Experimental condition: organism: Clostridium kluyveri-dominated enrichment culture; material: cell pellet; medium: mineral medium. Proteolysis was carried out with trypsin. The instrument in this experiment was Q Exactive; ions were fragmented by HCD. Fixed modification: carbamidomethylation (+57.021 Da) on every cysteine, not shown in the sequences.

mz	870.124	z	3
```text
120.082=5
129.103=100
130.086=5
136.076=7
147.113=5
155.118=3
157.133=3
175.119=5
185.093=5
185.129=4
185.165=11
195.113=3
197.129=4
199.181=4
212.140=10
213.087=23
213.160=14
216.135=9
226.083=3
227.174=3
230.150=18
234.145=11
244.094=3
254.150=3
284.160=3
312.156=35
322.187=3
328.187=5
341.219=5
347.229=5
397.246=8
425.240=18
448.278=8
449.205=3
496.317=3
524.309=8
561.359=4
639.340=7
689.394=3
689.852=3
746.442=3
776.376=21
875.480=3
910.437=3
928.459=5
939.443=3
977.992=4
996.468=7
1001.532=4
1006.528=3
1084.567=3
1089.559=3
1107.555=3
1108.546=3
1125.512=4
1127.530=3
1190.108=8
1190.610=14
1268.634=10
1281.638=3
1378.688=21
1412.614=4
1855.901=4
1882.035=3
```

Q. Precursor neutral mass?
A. 2607.350 Da = 3 × (m/z − 1.00728).

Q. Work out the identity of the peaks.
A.
ion	m/z
y1	147.113
y2	234.145
y3	347.229
y4	448.278
y5	561.359
y7	746.442
y8	875.480
y9	1006.528
y12	1281.638
y13	1378.688
y13++	689.852
y17	1855.901
y17++	928.459
y18++	977.992
y22++	1190.108
b2	230.150
y1-H2O	129.103
y1-NH3	130.086
y2-H2O	216.135
y10-H2O	1089.559
b2-H2O	212.140
b10-H2O	1084.567
PDV internal	312.156
DVI internal	328.187
PDVI internal	425.240
VDFS internal	449.205
PDVIV internal	524.309
PDVIVD internal	639.340
immonium F	120.082
y22++ iso1	1190.610

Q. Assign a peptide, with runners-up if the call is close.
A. TKPDVIVDFSKPSSTMENALTISK
Match confidence: 99%

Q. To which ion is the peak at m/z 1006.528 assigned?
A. m/z 1006.528 is y9: the last 9 residues (MENALTISK), charge 1+.

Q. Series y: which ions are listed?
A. y1, y2, y3, y4, y5, y7, y8, y9, y12, y13, y17, y18 and y22.

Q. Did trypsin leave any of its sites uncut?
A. None.